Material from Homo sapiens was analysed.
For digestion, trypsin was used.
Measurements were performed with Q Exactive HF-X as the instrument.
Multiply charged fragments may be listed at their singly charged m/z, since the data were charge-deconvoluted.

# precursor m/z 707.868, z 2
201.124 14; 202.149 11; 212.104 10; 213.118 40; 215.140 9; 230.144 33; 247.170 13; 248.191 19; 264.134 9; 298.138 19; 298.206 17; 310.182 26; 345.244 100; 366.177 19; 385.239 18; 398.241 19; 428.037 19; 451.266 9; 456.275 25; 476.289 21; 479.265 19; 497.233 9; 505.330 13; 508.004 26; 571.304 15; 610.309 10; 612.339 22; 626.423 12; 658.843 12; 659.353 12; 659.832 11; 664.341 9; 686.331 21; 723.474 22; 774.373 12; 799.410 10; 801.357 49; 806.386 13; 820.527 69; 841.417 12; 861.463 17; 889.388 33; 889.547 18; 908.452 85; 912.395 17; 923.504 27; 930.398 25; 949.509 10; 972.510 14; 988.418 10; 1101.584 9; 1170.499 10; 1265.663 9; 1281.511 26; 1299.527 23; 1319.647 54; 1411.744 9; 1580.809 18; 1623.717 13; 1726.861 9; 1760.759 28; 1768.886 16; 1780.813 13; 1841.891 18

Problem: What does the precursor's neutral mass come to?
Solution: M = (m/z − 1.00728) × 2 = 1413.721 Da.

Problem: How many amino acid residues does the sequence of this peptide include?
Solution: Length: 13 residues.

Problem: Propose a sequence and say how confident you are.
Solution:
  VVDNS(ph)PPPALPPK(+4) - high

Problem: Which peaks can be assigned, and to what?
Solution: 248.191 y2; 345.244 y3; 476.289 internal PPPAL; 497.233 b5-H3PO4; 626.423 y6; 723.474 y7; 820.527 y8; 889.547 y9-H3PO4; 972.510 b10-H3PO4; 1101.584 y10